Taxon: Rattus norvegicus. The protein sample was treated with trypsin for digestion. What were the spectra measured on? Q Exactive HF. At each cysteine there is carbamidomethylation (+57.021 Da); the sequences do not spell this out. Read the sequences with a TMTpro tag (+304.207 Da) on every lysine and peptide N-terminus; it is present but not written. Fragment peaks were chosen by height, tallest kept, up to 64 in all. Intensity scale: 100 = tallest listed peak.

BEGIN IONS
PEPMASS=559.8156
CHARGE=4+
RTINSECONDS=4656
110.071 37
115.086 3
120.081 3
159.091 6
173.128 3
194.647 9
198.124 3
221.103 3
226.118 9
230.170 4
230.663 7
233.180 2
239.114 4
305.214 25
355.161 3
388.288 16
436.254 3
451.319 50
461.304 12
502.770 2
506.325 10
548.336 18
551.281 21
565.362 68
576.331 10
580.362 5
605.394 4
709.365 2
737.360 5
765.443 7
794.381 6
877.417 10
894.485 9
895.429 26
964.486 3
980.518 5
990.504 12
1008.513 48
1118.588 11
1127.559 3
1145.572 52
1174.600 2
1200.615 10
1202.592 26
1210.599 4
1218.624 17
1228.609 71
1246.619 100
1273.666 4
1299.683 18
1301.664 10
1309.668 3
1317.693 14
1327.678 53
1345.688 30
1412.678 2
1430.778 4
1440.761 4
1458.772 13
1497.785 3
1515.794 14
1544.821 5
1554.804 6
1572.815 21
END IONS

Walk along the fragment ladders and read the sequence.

With a charge of 4+, the precursor at m/z 559.8156 amounts to 2235.233 Da as a neutral molecule.

b fragments, read from the N-terminus, starting with one proton (1.007):
b1 436.254: +435.247 = M with the terminal +304.21
b2 551.281: +115.027 = D
b3 737.360: +186.079 = W
b4 794.381: +57.021 = G
b5 895.429: +101.048 = T
b6 1008.513: +113.084 = L/I
b7 1145.572: +137.059 = H
b8 1246.619: +101.047 = T
b9 1345.688: +99.069 = V
b10 1458.772: +113.084 = L/I
b11 1515.794: +57.022 = G
b12 1572.815: +57.021 = G
The whole peptide (MH+ - H2O) lies 645.42 above the last b ion, matching an unread stretch

From these steps alone: MDWGTLHTVLGG[645.42 Da]. L is written for L/I.

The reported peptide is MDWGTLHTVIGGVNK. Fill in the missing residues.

645.42: VNK[+304.2071], 645.413 by calculation
The whole peptide comes to 2235.233 Da, against 2235.233 measured.

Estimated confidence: 0.99
What each peak is:
- 451.319: y(1)
- 565.362: y(2)
- 436.254: b(1)
- 551.281: b(2)
- 737.360: b(3)
- 794.381: b(4)
- 895.429: b(5)
- 1008.513: b(6)
- 1145.572: b(7)
- 1246.619: b(8)
- 1345.688: b(9)
- 1458.772: b(10)
- 1515.794: b(11)
- 1572.815: b(12)
- 548.336: y(2)-NH3
- 877.417: b(5)-H2O
- 990.504: b(6)-H2O
- 1127.559: b(7)-H2O
- 1228.609: b(8)-H2O
- 1327.678: b(9)-H2O
- 1440.761: b(10)-H2O
- 1497.785: b(11)-H2O
- 1554.804: b(12)-H2O
- 709.365: a(3)
- 980.518: a(6)
- 1218.624: a(8)
- 1317.693: a(9)
- 1430.778: a(10)
- 1544.821: a(12)
- 221.103: int(HT-H2O)
- 239.114: int(HT)
- 110.071: Imm-H
- 159.091: Imm-W
- 305.214: cleaved tag